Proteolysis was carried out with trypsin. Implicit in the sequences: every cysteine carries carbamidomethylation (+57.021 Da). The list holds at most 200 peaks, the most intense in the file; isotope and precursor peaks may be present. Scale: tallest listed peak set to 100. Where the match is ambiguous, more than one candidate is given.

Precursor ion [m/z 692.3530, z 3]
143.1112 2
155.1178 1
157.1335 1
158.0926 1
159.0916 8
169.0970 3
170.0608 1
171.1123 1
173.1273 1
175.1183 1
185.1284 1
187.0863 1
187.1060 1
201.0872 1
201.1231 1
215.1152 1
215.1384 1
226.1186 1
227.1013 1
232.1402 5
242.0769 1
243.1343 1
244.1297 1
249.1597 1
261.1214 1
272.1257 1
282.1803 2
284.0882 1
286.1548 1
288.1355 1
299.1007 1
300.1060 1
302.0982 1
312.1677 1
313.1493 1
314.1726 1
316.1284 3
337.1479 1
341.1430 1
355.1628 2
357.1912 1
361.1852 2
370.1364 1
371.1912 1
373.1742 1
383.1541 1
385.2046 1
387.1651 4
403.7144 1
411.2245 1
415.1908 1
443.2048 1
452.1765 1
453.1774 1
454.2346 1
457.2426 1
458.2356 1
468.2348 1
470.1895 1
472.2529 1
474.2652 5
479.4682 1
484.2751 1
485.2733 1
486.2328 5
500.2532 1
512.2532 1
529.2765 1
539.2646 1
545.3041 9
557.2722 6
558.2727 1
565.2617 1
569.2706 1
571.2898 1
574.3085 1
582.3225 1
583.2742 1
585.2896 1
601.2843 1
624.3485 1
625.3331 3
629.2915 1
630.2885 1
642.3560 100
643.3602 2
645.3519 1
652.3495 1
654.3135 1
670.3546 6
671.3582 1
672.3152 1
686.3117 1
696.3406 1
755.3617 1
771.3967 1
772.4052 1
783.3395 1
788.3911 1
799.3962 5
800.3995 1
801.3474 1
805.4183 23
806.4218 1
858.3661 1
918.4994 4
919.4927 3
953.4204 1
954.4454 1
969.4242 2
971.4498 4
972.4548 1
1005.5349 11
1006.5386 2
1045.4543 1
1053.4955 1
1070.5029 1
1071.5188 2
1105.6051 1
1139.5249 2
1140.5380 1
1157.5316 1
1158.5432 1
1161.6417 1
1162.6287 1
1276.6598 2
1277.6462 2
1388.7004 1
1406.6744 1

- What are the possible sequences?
  AVWEALEN[Deamidated]GVSLYPALEGR (0.95)

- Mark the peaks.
    157.13 int(AL-CO)
  158.09 y1-NH3
  159.09 imm W
  169.10 int(PA)
  171.11 b2
  173.13 int(SL-CO)
  175.12 y1
  185.13 int(AL)
  187.11 int(VS)
  201.09 int(EA)
  201.12 int(SL)
  215.12 y2-NH3
  215.14 int(LE-CO)
  226.12 int(GVS-H2O)
  232.14 y2
  243.13 int(LE)
  244.13 int(GVS)
  261.12 int(YP)
  272.13 int(N[Deamidated]GV)
  282.18 int(PAL)
  284.09 int(EN[Deamidated]G-H2O)
  286.15 int(VW)
  288.14 int(WE-CO)
  302.10 int(EN[Deamidated]G)
  314.17 int(EAL)
  316.13 int(WE)
  357.19 b3
  361.19 y3
  371.19 int(ALEG)
  387.17 int(WEA)
  411.22 int(PALE)
  457.24 y4-NH3
  458.24 a4
  474.27 y4
  486.23 b4
  500.25 int(WEAL)
  529.28 a5
  539.26 b5-H2O
  545.30 y5
  557.27 b5
  558.27 b5 M+1
  624.35 y6-H2O
  625.33 y6-NH3
  642.36 y6
  643.36 y6 M+1
  652.35 b6-H2O
  670.35 b6
  671.36 b6 M+1
  771.40 a7
  772.41 a7 M+1
  788.39 y7-NH3
  799.40 b7
  800.40 b7 M+1
  805.42 y7
  806.42 y7 M+1
  918.50 y8
  971.45 b9
  972.45 b9 M+1
  1005.53 y9
  1006.54 y9 M+1
  1053.50 b10-NH3
  1070.50 b10
  1139.52 b11-H2O
  1140.54 b11-H2O M+1
  1276.66 y12

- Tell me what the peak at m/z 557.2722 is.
  You are looking at b5 at m/z 557.2722, which corresponds to the first 5 residues (AVWEA), charge 1+.

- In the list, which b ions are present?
  b2, b3, b4, b5, b6, b7, b9 and b10.